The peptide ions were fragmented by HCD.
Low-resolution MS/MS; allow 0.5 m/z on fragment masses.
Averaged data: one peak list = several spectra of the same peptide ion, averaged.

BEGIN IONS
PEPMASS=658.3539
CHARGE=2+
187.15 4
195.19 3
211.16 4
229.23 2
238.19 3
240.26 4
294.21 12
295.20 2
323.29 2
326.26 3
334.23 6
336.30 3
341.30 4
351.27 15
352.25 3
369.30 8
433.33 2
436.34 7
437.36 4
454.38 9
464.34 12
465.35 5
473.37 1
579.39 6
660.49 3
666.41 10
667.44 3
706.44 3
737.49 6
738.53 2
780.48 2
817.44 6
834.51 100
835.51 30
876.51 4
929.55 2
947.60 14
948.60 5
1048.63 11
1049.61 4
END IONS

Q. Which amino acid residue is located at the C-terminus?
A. K, that is, lysine.

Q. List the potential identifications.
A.
  GPLTLPASGGGNFK - almost certain, 99%

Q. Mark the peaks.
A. a(3) (240.26); y(2) (294.21); a(4) (341.30); b(4)-H2O (351.27); b(4) (369.30); a(5) (454.38); b(5)-H2O (464.34); y(7) (666.41); y(7) isotope (667.44); y(9)-NH3 (817.44); y(9) (834.51); y(9) isotope (835.51); y(10)-H2O (929.55); y(10) (947.60); y(10) isotope (948.60); y(11) (1048.63); y(11) isotope (1049.61)

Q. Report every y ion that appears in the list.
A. y2, y7, y9, y10 and y11.

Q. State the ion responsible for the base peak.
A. m/z 834.51 is identified as y(9), representing the last 9 residues (PASGGGNFK), charge 1+.